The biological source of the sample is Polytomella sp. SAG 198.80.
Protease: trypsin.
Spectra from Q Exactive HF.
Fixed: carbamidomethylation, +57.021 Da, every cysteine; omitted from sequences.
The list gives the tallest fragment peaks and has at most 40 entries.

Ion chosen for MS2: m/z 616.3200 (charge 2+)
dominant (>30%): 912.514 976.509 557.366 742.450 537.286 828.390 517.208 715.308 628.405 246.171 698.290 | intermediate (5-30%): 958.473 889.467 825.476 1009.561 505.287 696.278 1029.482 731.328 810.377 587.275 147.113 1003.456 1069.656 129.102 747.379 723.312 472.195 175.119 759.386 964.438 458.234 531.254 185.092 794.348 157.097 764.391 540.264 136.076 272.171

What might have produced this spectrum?
#1 SAPSM[Oxidation]NAPTIVK (prob. 99%)

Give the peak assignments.
147.11,y1
557.37,y5
628.41,y6
742.45,y7
889.47,y8
976.51,y9
537.29,y10(2+)
129.10,y1-18
912.51,y9-64
1009.56,y10-64
505.29,y10-64(2+)
472.20,b5-18
517.21,internal PSM[Oxidation]NA

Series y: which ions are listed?
y1, y5, y6, y7, y8, y9 and y10.

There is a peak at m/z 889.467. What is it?
Ion: y8. m/z: 889.467. Corresponds to the last 8 residues (MNAPTIVK), charge 1+.